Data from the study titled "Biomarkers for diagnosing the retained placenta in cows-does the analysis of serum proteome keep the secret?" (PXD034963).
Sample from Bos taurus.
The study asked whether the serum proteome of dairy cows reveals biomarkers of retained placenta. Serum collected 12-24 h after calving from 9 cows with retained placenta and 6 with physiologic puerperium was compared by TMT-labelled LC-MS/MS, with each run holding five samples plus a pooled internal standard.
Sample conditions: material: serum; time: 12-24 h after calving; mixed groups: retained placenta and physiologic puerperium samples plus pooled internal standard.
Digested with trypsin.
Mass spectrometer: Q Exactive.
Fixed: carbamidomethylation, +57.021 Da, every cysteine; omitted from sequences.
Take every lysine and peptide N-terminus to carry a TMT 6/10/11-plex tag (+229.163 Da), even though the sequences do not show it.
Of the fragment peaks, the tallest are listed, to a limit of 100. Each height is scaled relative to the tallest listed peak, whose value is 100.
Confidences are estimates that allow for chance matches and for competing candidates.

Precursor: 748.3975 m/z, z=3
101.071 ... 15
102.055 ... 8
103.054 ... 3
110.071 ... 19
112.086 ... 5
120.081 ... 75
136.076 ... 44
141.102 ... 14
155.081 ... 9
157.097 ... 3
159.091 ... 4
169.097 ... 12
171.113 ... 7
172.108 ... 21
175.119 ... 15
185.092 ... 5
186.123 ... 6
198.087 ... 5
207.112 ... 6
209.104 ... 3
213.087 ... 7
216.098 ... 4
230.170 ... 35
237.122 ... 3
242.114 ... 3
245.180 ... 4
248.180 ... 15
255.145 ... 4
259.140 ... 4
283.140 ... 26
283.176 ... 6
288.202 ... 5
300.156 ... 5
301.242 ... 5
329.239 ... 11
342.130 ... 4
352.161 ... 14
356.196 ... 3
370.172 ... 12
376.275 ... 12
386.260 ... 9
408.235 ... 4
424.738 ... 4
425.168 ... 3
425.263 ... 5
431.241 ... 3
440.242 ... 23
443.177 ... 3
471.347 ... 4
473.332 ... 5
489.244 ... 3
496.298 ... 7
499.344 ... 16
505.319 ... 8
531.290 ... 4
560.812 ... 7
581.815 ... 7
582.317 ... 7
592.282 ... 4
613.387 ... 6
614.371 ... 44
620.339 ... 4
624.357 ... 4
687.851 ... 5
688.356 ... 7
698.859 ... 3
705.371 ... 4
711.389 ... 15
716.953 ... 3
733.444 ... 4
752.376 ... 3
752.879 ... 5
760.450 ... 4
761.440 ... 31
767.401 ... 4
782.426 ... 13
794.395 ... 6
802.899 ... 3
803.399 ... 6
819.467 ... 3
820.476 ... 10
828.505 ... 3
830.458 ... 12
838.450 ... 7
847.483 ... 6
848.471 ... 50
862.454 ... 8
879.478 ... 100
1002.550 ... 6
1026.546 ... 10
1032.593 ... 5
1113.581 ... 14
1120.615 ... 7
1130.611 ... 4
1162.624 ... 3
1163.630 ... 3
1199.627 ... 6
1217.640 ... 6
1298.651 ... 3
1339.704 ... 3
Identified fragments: immonium Q at 101.071, immonium H at 110.071, immonium R-NH3 at 112.086, immonium F at 120.081, internal-PA-CO at 141.102, internal-PG at 155.081, internal-SP-CO at 157.097, internal-PA at 169.097, internal-GL at 171.113, y1 at 175.119, internal-SP at 185.092, internal-QS-H2O at 198.087, internal-AH at 209.104, internal-QS at 216.098, cleaved tag at 230.170, internal-SPG at 242.114, internal-PGQ at 283.140, y2 at 288.202, a1 at 301.242, b1 at 329.239, y6²⁺ at 356.196, internal-SPGQ at 370.172, b2 at 386.260, y3-NH3 at 408.235, y3 at 425.263, y8-H2O²⁺ at 431.241, y8²⁺ at 440.242, a3 at 471.347, y4 at 496.298, b3 at 499.344, internal-PASQAH at 592.282, b4 at 614.371, y5 at 624.357, y6 at 711.389, a5 at 733.444, b5 at 761.440, y7 at 782.426, a6 at 820.476, b6-H2O at 830.458, b6 at 848.471, y8-NH3 at 862.454, y8 at 879.478, b8 at 1002.550, y9 at 1026.546, y10 at 1113.581, b9 at 1130.611, b10-H2O at 1199.627, b10 at 1217.640, y12 at 1298.651
Ranked matches:
1. VGLN(+0.98)FSPGQSFPASQAHLR, 0.99
Chemical formula: C98[13C]4H156N27[15N]O29
Bonds covered: 18 of 18
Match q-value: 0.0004
From protein: Alpha-2-macroglobulin (A2M, Q7SIH1)
Residues: 568-586
Organism: Bos taurus
Stretches of unproven order: none